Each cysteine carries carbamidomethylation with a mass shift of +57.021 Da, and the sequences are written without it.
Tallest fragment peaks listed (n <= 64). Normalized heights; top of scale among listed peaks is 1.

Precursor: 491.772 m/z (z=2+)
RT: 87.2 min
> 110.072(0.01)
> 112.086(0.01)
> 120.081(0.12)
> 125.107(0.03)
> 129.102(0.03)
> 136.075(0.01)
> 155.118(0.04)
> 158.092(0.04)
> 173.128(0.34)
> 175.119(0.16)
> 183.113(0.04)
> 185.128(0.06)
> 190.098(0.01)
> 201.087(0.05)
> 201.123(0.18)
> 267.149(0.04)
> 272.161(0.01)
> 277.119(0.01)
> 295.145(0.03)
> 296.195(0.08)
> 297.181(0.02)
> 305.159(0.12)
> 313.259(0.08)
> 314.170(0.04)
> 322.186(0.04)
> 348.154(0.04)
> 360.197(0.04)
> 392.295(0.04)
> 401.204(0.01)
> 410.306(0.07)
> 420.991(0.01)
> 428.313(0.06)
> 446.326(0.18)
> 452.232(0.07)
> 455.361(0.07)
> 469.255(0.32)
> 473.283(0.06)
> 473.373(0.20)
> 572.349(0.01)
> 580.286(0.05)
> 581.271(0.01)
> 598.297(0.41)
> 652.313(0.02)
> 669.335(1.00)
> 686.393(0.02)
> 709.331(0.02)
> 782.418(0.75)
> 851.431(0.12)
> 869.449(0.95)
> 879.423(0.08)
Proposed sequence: LSLAEFFR [99%]
Theoretical neutral mass: 981.5284 Da; Backbone bonds with an ion: 7 of 7; Source protein: Cytochrome P450 6k1 (552418, A0A7M7R984); Organism: Apis mellifera; Measured neutral mass: 981.529 Da; Stretches of unproven order: none
Peak identities: immonium R-NH3 112.086; immonium F 120.081; y1-NH3 158.092; a2 173.128; y1 175.119; b2-H2O 183.113; int LA 185.128; int AE 201.087; b2 201.123; int FF-CO 267.149; int SLA 272.161; int EF 277.119; int FF 295.145; b3-H2O 296.195; y2-NH3 305.159; int LAE 314.170; y2 322.186; int AEF 348.154; int SLAE 401.204; y3-NH3 452.232; y3 469.255; y4-H2O 580.286; y4-NH3 581.271; y4 598.297; y5-NH3 652.313; y5 669.335; y6 782.418; y7-H2O 851.431; y7 869.449

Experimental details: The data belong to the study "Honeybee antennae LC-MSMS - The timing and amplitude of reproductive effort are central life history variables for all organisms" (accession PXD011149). Sample source (organism): Apis mellifera. Protease: trypsin. Tandem mass spectra were obtained on Q Exactive.